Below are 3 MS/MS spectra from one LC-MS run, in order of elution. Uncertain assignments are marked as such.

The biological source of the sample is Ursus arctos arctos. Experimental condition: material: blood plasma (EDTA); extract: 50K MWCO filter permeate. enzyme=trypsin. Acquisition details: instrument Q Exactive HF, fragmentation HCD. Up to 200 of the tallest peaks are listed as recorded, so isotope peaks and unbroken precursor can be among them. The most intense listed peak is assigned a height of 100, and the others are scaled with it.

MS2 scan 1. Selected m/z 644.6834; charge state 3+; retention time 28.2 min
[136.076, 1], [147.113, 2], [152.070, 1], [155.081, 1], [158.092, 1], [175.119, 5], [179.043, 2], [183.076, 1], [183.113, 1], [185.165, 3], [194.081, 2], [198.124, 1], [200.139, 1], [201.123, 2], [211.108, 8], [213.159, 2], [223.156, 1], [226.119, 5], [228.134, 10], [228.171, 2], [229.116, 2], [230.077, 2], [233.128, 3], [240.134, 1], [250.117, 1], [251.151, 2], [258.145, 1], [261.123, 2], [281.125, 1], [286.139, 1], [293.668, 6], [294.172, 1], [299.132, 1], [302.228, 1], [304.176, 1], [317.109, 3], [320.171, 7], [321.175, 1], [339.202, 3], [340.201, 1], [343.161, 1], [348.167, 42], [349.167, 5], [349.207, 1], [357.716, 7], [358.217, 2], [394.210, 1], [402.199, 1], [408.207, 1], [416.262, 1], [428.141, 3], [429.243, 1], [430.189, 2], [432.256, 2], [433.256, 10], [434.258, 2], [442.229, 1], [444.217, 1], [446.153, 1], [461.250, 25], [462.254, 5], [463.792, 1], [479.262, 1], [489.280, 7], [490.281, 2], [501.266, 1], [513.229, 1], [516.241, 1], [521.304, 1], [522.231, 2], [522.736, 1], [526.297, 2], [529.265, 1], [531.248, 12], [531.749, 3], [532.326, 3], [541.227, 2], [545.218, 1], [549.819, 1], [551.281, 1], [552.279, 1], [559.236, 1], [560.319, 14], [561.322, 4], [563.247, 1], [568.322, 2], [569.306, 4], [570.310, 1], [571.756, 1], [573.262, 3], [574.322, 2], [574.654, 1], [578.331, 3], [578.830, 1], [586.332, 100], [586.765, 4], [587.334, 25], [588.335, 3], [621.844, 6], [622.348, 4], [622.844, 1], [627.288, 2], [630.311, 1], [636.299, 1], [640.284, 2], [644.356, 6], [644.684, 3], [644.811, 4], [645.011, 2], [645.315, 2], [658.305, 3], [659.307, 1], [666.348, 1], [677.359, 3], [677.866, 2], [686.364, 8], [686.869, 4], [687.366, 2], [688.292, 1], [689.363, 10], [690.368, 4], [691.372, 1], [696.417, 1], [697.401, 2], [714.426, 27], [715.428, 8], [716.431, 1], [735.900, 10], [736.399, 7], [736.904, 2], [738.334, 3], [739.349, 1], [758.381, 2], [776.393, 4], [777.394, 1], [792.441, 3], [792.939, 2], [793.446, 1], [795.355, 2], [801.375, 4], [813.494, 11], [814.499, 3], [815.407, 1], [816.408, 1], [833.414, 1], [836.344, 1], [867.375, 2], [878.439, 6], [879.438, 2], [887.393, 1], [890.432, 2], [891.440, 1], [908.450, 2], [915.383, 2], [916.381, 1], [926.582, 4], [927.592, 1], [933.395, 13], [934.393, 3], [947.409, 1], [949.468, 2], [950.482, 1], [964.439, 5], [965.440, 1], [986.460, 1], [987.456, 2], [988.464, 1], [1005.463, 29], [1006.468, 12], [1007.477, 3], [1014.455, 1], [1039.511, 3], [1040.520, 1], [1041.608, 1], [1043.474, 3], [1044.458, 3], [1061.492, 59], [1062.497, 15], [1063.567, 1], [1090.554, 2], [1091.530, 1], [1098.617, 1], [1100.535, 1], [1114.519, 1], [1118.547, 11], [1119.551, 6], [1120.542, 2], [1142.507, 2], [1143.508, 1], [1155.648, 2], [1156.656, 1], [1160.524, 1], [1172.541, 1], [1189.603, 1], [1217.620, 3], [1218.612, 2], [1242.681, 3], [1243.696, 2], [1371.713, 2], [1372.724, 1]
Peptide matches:
1. LMRVTLVIDVNQC[+57.0215]LEK isolated at M+1 - 0.45
2. LMRVTLVIDNVQC[+57.0215]LEK isolated at M+1 - 0.10
The peaks leave doubt about the order of one residue pair.
Peak identities (best match): 1005.46 is y8, 714.43 is b6, 1006.47 is y8 isotope, 531.25 is y4-H2O, 813.49 is b7, 1118.55 is y9, 715.43 is b6 isotope, 357.72 is b6^2+, 1119.55 is y9 isotope, 926.58 is b8, 1007.48 is y8 2nd isotope, 1217.62 is y10, 814.50 is b7 isotope, 890.43 is y7, 147.11 is y1, 201.12 is b3^2+, 697.40 is b6-NH3, 358.22 is b6^2+ isotope, 1218.61 is y10 isotope, 987.46 is y8-H2O, 258.15 is y2-H2O, 927.59 is b8 isotope, 463.79 is b8^2+, 716.43 is b6 2nd isotope, 1041.61 is b9, 891.44 is y7 isotope, 696.42 is b6-H2O, 1100.54 is y9-H2O, 988.46 is y8-H2O isotope, 521.30 is b9^2+, 349.21 is b6-NH3^2+

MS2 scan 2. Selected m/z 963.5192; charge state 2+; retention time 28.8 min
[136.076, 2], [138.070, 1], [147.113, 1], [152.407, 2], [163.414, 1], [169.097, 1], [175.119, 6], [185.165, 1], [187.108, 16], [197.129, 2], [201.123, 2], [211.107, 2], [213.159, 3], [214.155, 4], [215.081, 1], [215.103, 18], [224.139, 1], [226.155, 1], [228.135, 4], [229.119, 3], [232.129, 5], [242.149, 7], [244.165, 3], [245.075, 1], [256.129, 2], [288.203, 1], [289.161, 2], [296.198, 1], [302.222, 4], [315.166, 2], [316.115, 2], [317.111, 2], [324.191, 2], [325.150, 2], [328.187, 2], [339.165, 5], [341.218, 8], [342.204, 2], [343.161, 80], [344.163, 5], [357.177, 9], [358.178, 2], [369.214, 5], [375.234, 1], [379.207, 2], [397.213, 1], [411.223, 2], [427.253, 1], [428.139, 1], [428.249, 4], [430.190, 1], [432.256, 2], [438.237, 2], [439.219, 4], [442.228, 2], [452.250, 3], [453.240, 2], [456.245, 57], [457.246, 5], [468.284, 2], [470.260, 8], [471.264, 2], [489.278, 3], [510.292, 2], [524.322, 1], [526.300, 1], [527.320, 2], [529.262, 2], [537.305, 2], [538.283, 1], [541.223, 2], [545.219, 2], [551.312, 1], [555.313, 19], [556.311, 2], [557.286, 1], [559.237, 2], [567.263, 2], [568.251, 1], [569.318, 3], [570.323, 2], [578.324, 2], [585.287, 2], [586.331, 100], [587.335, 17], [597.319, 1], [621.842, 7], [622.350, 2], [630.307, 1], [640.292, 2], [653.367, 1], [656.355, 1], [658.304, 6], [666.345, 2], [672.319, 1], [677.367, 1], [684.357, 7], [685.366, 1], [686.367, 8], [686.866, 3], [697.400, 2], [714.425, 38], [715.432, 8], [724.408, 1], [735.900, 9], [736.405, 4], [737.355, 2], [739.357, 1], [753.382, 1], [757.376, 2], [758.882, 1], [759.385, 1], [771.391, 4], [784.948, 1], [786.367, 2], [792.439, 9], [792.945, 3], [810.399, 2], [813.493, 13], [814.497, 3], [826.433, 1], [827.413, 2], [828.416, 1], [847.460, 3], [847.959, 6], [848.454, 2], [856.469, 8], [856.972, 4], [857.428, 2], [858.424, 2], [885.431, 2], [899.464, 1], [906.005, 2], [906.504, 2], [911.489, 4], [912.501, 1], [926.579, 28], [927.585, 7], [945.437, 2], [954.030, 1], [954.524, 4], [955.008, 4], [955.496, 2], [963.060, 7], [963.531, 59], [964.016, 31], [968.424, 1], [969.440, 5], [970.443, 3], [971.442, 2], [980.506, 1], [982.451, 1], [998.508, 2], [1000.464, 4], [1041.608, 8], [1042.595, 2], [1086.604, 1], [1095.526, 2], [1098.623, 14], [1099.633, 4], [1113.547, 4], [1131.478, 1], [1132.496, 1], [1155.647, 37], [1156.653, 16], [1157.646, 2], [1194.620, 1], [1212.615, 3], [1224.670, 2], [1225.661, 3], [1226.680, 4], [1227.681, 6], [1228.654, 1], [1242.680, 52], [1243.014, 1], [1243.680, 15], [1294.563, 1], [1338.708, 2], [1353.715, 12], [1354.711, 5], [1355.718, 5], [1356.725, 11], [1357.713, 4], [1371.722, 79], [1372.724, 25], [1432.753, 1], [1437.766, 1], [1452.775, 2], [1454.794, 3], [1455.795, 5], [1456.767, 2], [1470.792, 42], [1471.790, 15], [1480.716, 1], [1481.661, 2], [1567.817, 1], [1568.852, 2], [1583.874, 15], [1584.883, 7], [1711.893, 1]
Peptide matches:
1. EVQVVESGGDLVKPGGSLR - 0.75
Peak identities: 586.33 is y6, 343.16 is int(GGDL), 1371.72 is y14, 456.25 is b4, 1242.68 is y13, 1470.79 is y15, 714.43 is y7, 1155.65 is y12, 926.58 is y9, 1372.72 is y14 isotope, 555.31 is b5, 587.34 is y6 isotope, 1156.65 is y12 isotope, 1471.79 is y15 isotope, 1243.68 is y13 isotope, 1098.62 is y11, 813.49 is y8, 1353.72 is y14-H2O, 735.90 is y15^2+, 357.18 is b3, 686.37 is y14^2+, 715.43 is y7 isotope, 1041.61 is y10, 927.59 is y9 isotope, 621.84 is y13^2+, 684.36 is b6, 175.12 is y1, 1354.71 is y14-H2O isotope, 339.17 is b3-H2O, 457.25 is b4 isotope, 344.16 is int(GGDL) isotope, 1355.72 is y14-H2O 2nd isotope, 228.14 is int(VQ), 428.25 is a4, 1099.63 is y11 isotope, 771.39 is b7, 439.22 is b4-NH3, 736.41 is y15^2+ isotope, 1000.46 is b10, 1113.55 is b11, 955.01 is parent-NH3^2+, 489.28 is y5, 569.32 is y12-H2O^2+, 1212.62 is b12, 686.87 is y14^2+ isotope, 229.12 is b2, 1225.66 is y13-NH3, 814.50 is y8 isotope, 213.16 is int(LV), 1452.78 is y15-H2O, 527.32 is a5, 578.32 is y12^2+, 697.40 is y7-NH3, 885.43 is b9, 211.11 is b2-H2O, 622.35 is y13^2+ isotope, 358.18 is b3 isotope, 328.19 is int(VVE), 1224.67 is y13-H2O, 315.17 is int(GGSL), 201.12 is a2, 810.40 is b8-H2O, 1095.53 is b11-H2O, 317.11 is int(SGGD), 537.31 is b5-H2O, 1157.65 is y12 2nd isotope, 438.24 is b4-H2O, 666.35 is b6-H2O, 432.26 is y4, 375.23 is y3, 226.16 is int(KP), 753.38 is b7-H2O, 185.17 is int(LV-CO), 288.20 is y2, 982.45 is b10-H2O, 1437.77 is b14, 677.37 is y14-H2O^2+, 538.28 is b5-NH3, 685.37 is b6 isotope

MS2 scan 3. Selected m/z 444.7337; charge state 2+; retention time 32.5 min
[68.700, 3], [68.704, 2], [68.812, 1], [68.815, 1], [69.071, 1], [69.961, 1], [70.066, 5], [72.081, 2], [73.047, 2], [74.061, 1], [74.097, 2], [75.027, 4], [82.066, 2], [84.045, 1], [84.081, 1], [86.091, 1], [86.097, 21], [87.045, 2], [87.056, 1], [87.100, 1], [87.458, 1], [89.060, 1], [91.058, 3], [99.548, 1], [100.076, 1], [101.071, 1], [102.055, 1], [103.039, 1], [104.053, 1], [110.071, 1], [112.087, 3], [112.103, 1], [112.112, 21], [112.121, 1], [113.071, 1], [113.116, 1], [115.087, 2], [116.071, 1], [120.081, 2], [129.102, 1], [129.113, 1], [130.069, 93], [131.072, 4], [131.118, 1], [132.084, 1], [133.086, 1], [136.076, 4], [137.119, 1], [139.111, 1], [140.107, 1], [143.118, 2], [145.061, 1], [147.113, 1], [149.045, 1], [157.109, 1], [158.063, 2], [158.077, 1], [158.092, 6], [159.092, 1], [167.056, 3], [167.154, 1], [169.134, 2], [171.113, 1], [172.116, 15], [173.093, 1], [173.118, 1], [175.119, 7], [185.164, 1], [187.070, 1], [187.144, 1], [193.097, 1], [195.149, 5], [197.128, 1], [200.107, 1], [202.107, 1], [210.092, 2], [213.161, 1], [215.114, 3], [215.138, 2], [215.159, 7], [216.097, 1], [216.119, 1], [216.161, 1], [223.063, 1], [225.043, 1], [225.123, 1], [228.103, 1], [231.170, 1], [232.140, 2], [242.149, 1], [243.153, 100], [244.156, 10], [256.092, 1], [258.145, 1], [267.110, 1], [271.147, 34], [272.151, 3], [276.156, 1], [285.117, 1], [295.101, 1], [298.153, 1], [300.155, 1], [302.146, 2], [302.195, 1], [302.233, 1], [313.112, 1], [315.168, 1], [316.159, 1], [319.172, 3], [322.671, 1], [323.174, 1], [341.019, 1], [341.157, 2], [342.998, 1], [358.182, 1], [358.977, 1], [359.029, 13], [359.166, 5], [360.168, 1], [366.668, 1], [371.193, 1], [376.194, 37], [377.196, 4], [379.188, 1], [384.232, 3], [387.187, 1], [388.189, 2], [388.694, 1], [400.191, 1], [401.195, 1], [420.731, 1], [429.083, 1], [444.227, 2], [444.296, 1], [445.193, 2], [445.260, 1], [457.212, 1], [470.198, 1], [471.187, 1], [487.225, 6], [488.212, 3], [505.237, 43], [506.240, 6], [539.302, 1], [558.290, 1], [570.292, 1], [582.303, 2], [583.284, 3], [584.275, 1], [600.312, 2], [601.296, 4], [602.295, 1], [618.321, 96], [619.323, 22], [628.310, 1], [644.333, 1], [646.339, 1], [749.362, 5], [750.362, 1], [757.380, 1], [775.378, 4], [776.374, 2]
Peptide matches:
1. [+26.0157]-IMLEGSGR - 0.85
Peak identities: 243.15 is a2, 618.32 is y6, 505.24 is y5, 376.19 is y4, 271.15 is b2, 619.32 is y6 isotope, 112.11 is a1, 86.10 is imm(L/I), 244.16 is a2 isotope, 175.12 is y1, 506.24 is y5 isotope, 487.23 is y5-H2O, 158.09 is y1-NH3, 749.36 is y7, 359.17 is y4-NH3, 377.20 is y4 isotope, 601.30 is y6-NH3, 272.15 is b2 isotope, 488.21 is y5-NH3, 384.23 is b3, 215.11 is y2-NH3, 319.17 is y3, 112.09 is imm(R-NH3), 302.15 is y3-NH3, 600.31 is y6-H2O, 232.14 is y2, 750.36 is y7 isotope, 300.16 is int(LEG), 113.12 is a1 isotope, 104.05 is imm(M), 157.11 is y1-H2O, 102.06 is imm(E), 387.19 is int(LEGS), 360.17 is y4-NH3 isotope, 84.05 is imm(E-H2O), 358.18 is y4-H2O, 87.10 is imm(L/I) isotope, 145.06 is int(GS), 129.11 is imm(R), 602.30 is y6-NH3 isotope, 187.07 is int(EG), 140.11 is b1, 570.29 is b5, 366.67 is y7-NH3^2+